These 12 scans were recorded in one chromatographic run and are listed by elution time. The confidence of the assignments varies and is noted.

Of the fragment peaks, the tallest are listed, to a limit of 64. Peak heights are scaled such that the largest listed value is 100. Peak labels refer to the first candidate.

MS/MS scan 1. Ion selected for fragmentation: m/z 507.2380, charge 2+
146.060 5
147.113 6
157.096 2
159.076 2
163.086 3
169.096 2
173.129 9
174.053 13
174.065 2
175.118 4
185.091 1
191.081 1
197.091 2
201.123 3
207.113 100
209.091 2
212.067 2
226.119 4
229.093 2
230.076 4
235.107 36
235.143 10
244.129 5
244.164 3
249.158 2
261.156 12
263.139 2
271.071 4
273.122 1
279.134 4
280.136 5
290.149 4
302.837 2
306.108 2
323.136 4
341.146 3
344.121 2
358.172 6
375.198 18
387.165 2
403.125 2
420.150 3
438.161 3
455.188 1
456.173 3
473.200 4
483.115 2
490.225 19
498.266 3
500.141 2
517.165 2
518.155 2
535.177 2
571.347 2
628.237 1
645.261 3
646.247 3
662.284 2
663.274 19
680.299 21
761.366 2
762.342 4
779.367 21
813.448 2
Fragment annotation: 147.113 y1 +K; 261.156 y2 +N; 375.198 y3 +N; 490.225 y4 +D; 680.299 y5 +W[Trp->Kynurenin]; 779.367 y6 +V; 235.107 b2 +AY; 244.129 y2-NH3; 358.172 y3-NH3; 473.200 y4-NH3; 662.284 y5-H2O; 663.274 y5-NH3; 762.342 y6-NH3; 207.113 a2; 229.093 int NN; 230.076 int DN; 235.143 int YV-CO; 263.139 int YV; 290.149 int VW[Trp->Kynurenin]; 306.108 int W[Trp->Kynurenin]D; 344.121 int DNN; 420.150 int W[Trp->Kynurenin]DN
Best match: AYVW[Trp->Kynurenin]DNNK
Estimated probability: 0.90
Other possibilities: none
Matched intensity: 71%
Order not fixed by the main ion series: A1-Y2

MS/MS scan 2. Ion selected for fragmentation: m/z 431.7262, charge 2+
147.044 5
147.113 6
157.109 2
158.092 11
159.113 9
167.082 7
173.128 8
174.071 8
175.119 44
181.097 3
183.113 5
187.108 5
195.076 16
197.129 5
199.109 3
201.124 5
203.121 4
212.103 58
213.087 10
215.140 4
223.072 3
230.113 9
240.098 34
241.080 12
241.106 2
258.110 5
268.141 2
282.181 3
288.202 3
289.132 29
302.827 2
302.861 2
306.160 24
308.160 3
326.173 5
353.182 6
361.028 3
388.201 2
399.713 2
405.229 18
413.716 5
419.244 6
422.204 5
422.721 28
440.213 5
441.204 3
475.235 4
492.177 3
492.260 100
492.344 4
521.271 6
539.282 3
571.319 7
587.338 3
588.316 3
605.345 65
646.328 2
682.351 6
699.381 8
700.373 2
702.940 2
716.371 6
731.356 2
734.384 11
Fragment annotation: 175.119 y1 +R; 306.160 y2 +M; 405.229 y3 +V; 492.260 y4 +S; 605.345 y5 +L; 258.110 b2 +EQ; 157.109 y1-H2O; 158.092 y1-NH3; 289.132 y2-NH3; 388.201 y3-NH3; 475.235 y4-NH3; 587.338 y5-H2O; 588.316 y5-NH3; 716.371 y6-NH3; 240.098 b2-H2O; 241.080 b2-NH3; 353.182 b3-H2O; 440.213 b4-H2O; 539.282 b5-H2O; 230.113 a2; 422.721 precursor-H2O++; 159.113 int SV-CO; 173.128 int LS-CO; 183.113 int LS-H2O; 187.108 int SV; 201.124 int LS
Best match: EQLSVMR
Estimated probability: 0.99
Other possibilities: none
Matched intensity: 66%
Order not fixed by the main ion series: E1-Q2

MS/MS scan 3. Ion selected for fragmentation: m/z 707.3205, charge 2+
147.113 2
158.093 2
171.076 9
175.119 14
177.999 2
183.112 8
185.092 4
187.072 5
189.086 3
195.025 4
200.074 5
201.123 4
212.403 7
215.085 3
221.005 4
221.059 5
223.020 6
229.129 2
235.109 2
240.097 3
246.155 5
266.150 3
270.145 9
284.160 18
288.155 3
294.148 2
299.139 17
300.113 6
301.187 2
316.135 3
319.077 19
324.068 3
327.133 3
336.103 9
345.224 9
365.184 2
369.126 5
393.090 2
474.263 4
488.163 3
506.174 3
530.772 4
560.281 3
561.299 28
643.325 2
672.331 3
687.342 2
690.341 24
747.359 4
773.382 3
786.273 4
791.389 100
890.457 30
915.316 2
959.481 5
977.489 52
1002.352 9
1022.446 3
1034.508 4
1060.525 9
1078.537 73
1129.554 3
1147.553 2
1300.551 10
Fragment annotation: 175.119 y1 +R; 246.155 y2 +A; 345.224 y3 +V; 474.263 y4 +E; 561.299 y5 +S; 690.341 y6 +E; 791.389 y7 +T; 890.457 y8 +V; 977.489 y9 +S; 1078.537 y10 +T; 1300.551 y11 +C[Cysteinyl]; 336.103 b2 +LC[Cysteinyl]; 158.093 y1-NH3; 229.129 y2-NH3; 672.331 y6-H2O; 773.382 y7-H2O; 959.481 y9-H2O; 1060.525 y10-H2O; 530.772 y10-H2O++; 506.174 b4-H2O; 171.076 int TS-H2O; 183.112 int VT-H2O; 189.086 int TS; 201.123 int VT; 270.145 int TSV-H2O; 288.155 int TSV; 324.068 int C[Cysteinyl]T
Best match: LC[Cysteinyl]TSVTESEVAR
Estimated probability: 0.90
Other possibilities: none
Matched intensity: 71%
Order not fixed by the main ion series: none

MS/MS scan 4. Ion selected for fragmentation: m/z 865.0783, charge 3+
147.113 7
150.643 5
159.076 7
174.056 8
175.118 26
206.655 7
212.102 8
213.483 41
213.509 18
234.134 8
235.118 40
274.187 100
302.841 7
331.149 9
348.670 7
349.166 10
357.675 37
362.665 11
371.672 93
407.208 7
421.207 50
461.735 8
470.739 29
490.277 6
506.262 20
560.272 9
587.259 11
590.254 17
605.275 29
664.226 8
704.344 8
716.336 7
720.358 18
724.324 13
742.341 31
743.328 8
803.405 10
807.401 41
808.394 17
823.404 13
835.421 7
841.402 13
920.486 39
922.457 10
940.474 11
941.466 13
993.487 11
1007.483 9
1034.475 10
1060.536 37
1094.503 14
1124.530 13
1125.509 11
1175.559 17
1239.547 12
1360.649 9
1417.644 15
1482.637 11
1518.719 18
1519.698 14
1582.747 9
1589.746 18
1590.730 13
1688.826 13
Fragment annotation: 175.118 y1 +R; 274.187 y2 +V; 720.358 y5 +IW[Dioxidation]D; 807.401 y6 +S; 920.486 y7 +L; 1124.530 y9 +GM[Oxidation]; 1239.547 y10 +D; 1582.747 y14; 235.118 b2 +HP; 349.166 b3 +N; 605.275 b5 +QQ; 742.341 b6 +H; 371.672 b6++; 841.402 b7 +V; 421.207 b7++; 940.474 b8 +V; 470.739 b8++; 506.262 b9++ +A; 590.254 y4-NH3; 1060.536 y9-CH4SO; 1175.559 y10-CH4SO; 1360.649 y12-CH4SO; 1518.719 y14-CH4SO; 1589.746 y15-CH4SO; 1688.826 y16-CH4SO; 331.149 b3-H2O; 587.259 b5-H2O; 724.324 b6-H2O; 362.665 b6-H2O++; 823.404 b7-H2O; 922.457 b8-H2O; 461.735 b8-H2O++; 993.487 b9-H2O; 1094.503 b20-NH3++; 159.076 int TG; 212.102 int PN; 704.344 int PNQQHV
Best match: HPNQQHVVATGGQDGM[Oxidation]LSIW[Dioxidation]DVR
Estimated probability: 0.90
Other possibilities: none
Matched intensity: 72%
Order not fixed by the main ion series: H1-P2, T10-Q13, G15-M16, I19-D21

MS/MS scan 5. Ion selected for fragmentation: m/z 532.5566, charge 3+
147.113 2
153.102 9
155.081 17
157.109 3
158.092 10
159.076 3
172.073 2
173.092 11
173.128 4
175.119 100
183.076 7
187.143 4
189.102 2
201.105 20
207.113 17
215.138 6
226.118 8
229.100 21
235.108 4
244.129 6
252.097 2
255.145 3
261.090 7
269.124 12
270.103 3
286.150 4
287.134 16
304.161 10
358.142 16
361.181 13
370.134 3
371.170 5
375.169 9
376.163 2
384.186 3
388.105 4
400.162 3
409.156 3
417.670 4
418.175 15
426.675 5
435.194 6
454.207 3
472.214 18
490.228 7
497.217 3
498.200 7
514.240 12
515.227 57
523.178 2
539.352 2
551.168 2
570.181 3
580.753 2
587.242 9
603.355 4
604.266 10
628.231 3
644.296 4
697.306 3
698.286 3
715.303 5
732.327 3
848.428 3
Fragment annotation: no ion series assigned
Best match: no peptide assigned

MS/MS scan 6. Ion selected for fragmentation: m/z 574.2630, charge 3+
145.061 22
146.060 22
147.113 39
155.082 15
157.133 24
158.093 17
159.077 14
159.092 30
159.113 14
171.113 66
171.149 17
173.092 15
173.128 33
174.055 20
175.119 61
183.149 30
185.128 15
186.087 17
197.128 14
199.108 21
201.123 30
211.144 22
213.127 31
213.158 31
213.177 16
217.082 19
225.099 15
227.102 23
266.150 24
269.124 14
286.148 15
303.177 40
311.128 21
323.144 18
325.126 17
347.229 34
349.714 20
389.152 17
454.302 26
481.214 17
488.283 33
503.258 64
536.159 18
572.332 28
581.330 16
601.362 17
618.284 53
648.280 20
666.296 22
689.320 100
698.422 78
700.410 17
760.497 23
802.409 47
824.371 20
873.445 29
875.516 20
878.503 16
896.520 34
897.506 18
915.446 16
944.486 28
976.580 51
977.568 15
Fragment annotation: 175.119 y1 +R; 303.177 y2 +Q; 503.258 y4 +AE; 618.284 y5 +D; 689.320 y6 +A; 802.409 y7 +I; 873.445 y8 +A; 944.486 y9 +A; 536.159 b4; 158.093 y1-NH3; 286.148 y2-NH3
Best match: QC[Cysteinyl]ANLQAAIADAEQR
Estimated probability: 0.85
Other possibilities: none
Matched intensity: 27%
Order not fixed by the main ion series: Q1-N4, L5-Q6, A12-E13

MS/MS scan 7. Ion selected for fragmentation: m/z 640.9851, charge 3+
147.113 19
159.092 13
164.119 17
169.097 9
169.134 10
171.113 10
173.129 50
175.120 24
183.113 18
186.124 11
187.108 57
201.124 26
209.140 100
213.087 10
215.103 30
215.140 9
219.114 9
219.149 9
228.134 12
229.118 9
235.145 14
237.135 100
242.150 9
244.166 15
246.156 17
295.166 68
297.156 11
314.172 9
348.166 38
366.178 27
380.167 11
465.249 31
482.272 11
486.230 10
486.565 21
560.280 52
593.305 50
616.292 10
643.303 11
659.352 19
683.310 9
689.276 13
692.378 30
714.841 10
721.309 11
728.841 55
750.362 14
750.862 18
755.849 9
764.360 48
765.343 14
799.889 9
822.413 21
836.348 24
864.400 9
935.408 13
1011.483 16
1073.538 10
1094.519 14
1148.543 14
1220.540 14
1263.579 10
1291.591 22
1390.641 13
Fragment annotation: 295.166 y2 +YL; 237.135 b2 +HV; 366.178 b3 +E; 465.249 b4 +V; 593.305 b5 +Q; 297.156 b5++; 692.378 b6 +V; 1011.483 b9 +FGD; 1148.543 b10 +H; 643.303 b11++ +H; 728.841 b13++ +GN; 764.360 b14++ +A; 348.166 b3-H2O; 822.413 b7-NH3; 755.849 b14-NH3++; 209.140 a2; 171.113 int AV; 201.124 int VE-CO; 228.134 int VQ; 229.118 int VE; 380.167 int HGNA
Best match: HVEVQVFGDHHGNAVYL
Estimated probability: 0.99
Other possibilities: none
Matched intensity: 50%
Order not fixed by the main ion series: H1-V2, F7-D9, G12-N13, Y16-L17

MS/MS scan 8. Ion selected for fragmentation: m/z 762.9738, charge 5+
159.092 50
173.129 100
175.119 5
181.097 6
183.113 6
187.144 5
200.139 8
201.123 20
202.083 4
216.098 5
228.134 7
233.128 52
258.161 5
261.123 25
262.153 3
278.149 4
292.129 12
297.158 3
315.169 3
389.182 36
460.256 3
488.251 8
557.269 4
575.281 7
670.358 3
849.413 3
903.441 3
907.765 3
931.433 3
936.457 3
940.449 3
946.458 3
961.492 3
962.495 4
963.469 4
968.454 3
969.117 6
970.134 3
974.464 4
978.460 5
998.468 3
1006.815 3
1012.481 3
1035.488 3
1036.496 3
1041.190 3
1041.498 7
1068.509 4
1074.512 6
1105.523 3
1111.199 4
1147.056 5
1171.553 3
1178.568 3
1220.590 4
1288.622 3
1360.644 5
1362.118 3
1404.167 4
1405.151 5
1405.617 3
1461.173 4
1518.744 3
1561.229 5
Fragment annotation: 175.119 y1 +R; 262.153 y2 +S; 575.281 y5 +ESP; 1220.590 y11; 931.433 y16++; 1288.622 y24++; 1171.553 y32+++; 228.134 b2 +QV; 557.269 y5-H2O; 903.441 y8-H2O; 200.139 a2
Best match: QVALSFAQDFQEAGGSVLTNFEVKGIEM[Oxidation]AKESPSR and an aluminium ion in place of three protons (+23.958 Da), position not fixed by the fragments
Estimated probability: 0.40
Other possibilities: none

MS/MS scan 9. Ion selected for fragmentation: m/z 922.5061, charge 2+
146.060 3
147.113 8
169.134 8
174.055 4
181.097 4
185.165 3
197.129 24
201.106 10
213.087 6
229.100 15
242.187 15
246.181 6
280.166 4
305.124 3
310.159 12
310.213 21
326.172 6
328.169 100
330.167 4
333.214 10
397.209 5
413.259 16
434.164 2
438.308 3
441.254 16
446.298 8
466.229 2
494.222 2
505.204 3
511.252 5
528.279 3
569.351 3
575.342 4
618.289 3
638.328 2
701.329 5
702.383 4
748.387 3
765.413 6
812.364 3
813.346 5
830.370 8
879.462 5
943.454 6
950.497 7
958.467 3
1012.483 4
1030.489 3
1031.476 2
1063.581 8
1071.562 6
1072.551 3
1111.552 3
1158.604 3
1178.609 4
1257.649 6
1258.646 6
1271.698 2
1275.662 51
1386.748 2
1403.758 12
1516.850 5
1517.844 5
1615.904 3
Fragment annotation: 147.113 y1 +K; 246.181 y2 +V; 333.214 y3 +S; 446.298 y4 +L; 575.342 y5 +E; 765.413 y6 +W[Trp->Kynurenin]; 879.462 y7 +N; 950.497 y8 +A; 1063.581 y9 +I; 1178.609 y10 +D; 1275.662 y11 +P; 638.328 y11++; 1403.758 y12 +K; 702.383 y12++; 1516.850 y13 +I; 1615.904 y14 +V; 229.100 b2 +MP; 328.169 b3 +V; 441.254 b4 +I; 569.351 b5 +K; 748.387 y6-NH3; 1257.649 y11-H2O; 1258.646 y11-NH3; 310.159 b3-H2O; 201.106 a2; 413.259 a4; 169.134 int PV-CO; 197.129 int PV; 213.087 int PD; 242.187 int IK; 305.124 int NW[Trp->Kynurenin]; 310.213 int PVI; 326.172 int PDI; 330.167 int ELS; 397.209 int PDIA; 438.308 int PVIK; 505.204 int ANW[Trp->Kynurenin]E; 511.252 int PDIAN; 701.329 int PDIANW[Trp->Kynurenin]; 1517.844 y13 13C
Best match: MPVIKPDIANW[Trp->Kynurenin]ELSVK
Estimated probability: 0.90
Other possibilities: none
Matched intensity: 84%
Order not fixed by the main ion series: M1-P2

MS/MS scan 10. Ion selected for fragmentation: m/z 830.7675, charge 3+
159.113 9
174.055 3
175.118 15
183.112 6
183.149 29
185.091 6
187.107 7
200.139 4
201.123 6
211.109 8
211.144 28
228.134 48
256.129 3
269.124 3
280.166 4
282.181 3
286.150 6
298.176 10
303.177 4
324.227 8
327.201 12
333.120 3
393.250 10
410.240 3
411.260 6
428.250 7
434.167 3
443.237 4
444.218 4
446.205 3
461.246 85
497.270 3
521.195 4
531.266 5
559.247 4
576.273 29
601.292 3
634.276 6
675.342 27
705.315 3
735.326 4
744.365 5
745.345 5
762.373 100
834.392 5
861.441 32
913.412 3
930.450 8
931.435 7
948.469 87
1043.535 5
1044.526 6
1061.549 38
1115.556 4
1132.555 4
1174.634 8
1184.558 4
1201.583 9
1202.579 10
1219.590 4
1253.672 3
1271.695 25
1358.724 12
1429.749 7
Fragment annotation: 175.118 y1 +R; 303.177 y2 +Q; 461.246 y4 +GT; 576.273 y5 +D; 675.342 y6 +V; 762.373 y7 +S; 861.441 y8 +V; 948.469 y9 +S; 1061.549 y10 +L; 1174.634 y11 +L; 1271.695 y12 +P; 1358.724 y13 +S; 228.134 b2 +LN; 327.201 b3 +V; 428.250 b4 +T; 834.392 b7 +STW[Dioxidation]; 1132.555 b10 +NLA; 1219.590 b11 +S; 286.150 y2-NH3; 443.237 y4-H2O; 444.218 y4-NH3; 559.247 y5-NH3; 744.365 y7-H2O; 745.345 y7-NH3; 1044.526 y10-NH3; 1253.672 y12-H2O; 211.109 b2-NH3; 410.240 b4-H2O; 497.270 b5-H2O; 1201.583 b11-H2O; 200.139 a2; 159.113 int SV-CO; 183.112 int VT-H2O; 183.149 int PL-CO; 185.091 int SP; 187.107 int SV; 201.123 int VT; 211.144 int PL; 256.129 int ASP; 280.166 int SPL-H2O; 298.176 int SPL; 324.227 int PLL; 333.120 int W[Dioxidation]N; 411.260 int SPLL; 434.167 int TW[Dioxidation]N; 446.205 int W[Dioxidation]NL; 521.195 int STW[Dioxidation]N; 1202.579 b11-H2O 13C
Best match: LNVTSTW[Dioxidation]NLASPLLSVSVDGTQR
Estimated probability: 0.85
Other possibilities: none
Matched intensity: 91%
Order not fixed by the main ion series: L1-N2, S5-W7, N8-A10, G20-T21

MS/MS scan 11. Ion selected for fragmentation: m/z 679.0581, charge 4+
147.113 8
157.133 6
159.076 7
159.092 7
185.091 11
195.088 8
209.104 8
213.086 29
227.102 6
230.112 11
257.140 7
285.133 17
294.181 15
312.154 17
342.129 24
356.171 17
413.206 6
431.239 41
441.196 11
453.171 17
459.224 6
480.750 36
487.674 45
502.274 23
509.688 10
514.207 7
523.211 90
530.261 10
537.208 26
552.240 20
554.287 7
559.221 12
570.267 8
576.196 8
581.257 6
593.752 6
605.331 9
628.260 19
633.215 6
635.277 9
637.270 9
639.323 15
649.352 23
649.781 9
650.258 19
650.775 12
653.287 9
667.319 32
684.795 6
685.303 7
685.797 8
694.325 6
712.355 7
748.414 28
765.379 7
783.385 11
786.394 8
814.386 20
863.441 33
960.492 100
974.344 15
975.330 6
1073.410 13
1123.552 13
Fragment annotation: 147.113 y1 +K; 294.181 y2 +F; 431.239 y3 +H; 502.274 y4 +A; 649.352 y5 +F; 748.414 y6 +V; 863.441 y7 +D; 960.492 y8 +P; 480.750 y8++; 1123.552 y9 +Y; 195.088 b2 +HG; 453.171 b4 +EE; 552.240 b5 +V; 653.287 b6 +T; 509.688 b9++ +PE[Cation:Al]D; 559.221 b10++ +V; 635.277 b6-H2O; 685.797 b13-H2O++; 230.112 int SAA; 312.154 int PDV; 356.171 int FAH; 459.224 int PDVF; 530.261 int PDVFA; 667.319 int PDVFAH
Best match: HGEEVTPEDVLSAAMYPDVFAHFK with an aluminium ion in place of three protons (+23.958 Da); the site is not settled
Estimated probability: 0.90
Other possibilities: none

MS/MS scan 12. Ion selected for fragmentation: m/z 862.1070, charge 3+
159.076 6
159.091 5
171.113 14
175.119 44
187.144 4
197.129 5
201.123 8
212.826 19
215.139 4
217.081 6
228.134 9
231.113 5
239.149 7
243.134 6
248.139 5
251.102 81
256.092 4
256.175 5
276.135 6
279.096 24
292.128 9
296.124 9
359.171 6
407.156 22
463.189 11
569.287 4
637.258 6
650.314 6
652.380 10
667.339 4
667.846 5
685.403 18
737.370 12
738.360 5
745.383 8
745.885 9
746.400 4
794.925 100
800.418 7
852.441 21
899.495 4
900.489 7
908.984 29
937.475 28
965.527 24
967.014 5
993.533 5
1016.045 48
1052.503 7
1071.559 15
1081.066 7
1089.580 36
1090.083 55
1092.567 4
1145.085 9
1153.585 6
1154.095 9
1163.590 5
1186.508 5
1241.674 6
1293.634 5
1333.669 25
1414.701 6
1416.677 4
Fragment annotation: 175.119 y1 +R; 937.475 y8; 1052.503 y9 +D; 1333.669 y12 +PAL; 667.339 y12++; 745.383 y13++ +R; 794.925 y14++ +V; 852.441 y15++ +D; 908.984 y16++ +L; 965.527 y17++ +I; 1016.045 y18++ +T; 1089.580 y19++ +F; 279.096 b2 +DY; 407.156 b3 +Q; 463.189 y3-NH3; 1081.066 y19-NH3++; 1145.085 y20-NH3++; 637.258 b5-H2O; 251.102 a2; 159.076 int SA; 171.113 int AV; 187.144 int TI-CO; 197.129 int TI-H2O; 201.123 int SL; 215.139 int TI; 248.139 int QF-CO; 256.175 int VR; 276.135 int QF; 292.128 int YQ; 159.091 imm. W; 667.846 y12++ 13C; 745.885 y13++ 13C; 1090.083 y19++ 13C
Best match: DYQFTILDVRPALDSLSAVW[Trp->Kynurenin]DR
Estimated probability: 0.85
Other possibilities: none
Matched intensity: 75%
Order not fixed by the main ion series: D1-Y2, P11-L13, S15-D21

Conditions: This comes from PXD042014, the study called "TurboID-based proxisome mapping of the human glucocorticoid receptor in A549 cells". The sample analysed here came from Homo sapiens. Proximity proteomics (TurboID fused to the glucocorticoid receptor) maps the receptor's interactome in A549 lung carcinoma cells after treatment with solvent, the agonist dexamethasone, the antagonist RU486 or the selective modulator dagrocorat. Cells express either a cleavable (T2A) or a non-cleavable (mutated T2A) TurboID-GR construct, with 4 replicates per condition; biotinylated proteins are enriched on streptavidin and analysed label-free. Recorded for this sample: strain: A549; material: cells; extract: streptavidin pull-down of biotinylated proteins. The digest was prepared with trypsin. Acquired on Q Exactive HF with HCD.